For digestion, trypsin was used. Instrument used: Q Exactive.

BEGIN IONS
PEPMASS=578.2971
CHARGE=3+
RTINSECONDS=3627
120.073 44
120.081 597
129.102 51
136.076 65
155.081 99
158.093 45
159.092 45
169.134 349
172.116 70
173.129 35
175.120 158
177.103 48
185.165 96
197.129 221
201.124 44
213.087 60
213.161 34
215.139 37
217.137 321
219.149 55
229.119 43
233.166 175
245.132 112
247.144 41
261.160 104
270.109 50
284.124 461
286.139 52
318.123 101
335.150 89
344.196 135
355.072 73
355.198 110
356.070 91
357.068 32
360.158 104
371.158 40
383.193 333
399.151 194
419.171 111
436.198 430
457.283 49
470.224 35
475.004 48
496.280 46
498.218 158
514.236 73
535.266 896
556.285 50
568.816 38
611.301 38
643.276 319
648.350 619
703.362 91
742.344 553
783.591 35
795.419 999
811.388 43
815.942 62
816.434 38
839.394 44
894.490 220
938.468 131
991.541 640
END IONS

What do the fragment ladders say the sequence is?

For the precursor at m/z 578.2971 in charge state 3+, the neutral mass is 1731.869 Da.

y-ion ladder, read starting at the C-terminus, from H2O plus a proton (19.018):
y1 175.120: +156.102 = R
y2 335.150: +160.030 = C(+57.02)
y3 436.198: +101.048 = T
y4 535.266: +99.068 = V
y5 648.350: +113.084 = L/I
y6 795.419: +147.069 = F
y7 894.490: +99.071 = V
y8 991.541: +97.051 = P
The last y ion falls 741.34 short of MH+, which corresponds to an unread stretch

b ladder, read from the N-terminal end, beginning with a proton (1.007):
b2 245.132: +244.125 = a gap that may be F + P, or L/I + M (this step gives no order)
b3 360.158: +115.026 = D
b5 514.236: +154.078 = a gap that may be G + P (this step gives no order)
b6 643.276: +129.040 = E
b7 742.344: +99.068 = V
b8 839.394: +97.050 = P
b9 938.468: +99.074 = V

What the steps support is [244.125 Da]D[154.078 Da]EVPVFLVTC[Carbamidomethyl]R; they leave the rest open. Read L as L or I.

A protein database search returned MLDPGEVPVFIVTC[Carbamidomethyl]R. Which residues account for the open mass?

Gap 244.125 -> ML (244.125)
Gap 154.078 -> PG (154.074)
Whole peptide: calculated 1731.869 Da, measured 1731.869.

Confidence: secure, 99%
Annotation: 175.120 [y1], 335.150 [y2], 436.198 [y3], 535.266 [y4], 648.350 [y5], 795.419 [y6], 894.490 [y7], 991.541 [y8], 496.280 [y8(2+)], 245.132 [b2], 360.158 [b3], 514.236 [b5], 643.276 [b6], 742.344 [b7], 839.394 [b8], 938.468 [b9], 158.093 [y1-17], 318.123 [y2-17], 419.171 [y3-17], 217.137 [a2], 155.081 [internal PG], 169.134 [internal VP-28], 173.129 [internal VT-28], 185.165 [internal IV-28], 197.129 [internal VP], 201.124 [internal VT], 213.087 [internal DP], 213.161 [internal IV], 219.149 [internal VF-28], 229.119 [internal LD], 233.166 [internal FI-28], 247.144 [internal VF], 261.160 [internal FI], 270.109 [internal DPG], 284.124 [internal PGE], 286.139 [internal GEV], 344.196 [internal PVF], 383.193 [internal LDPG], 399.151 [internal DPGE], 457.283 [internal PVFI], 120.081 [imm F]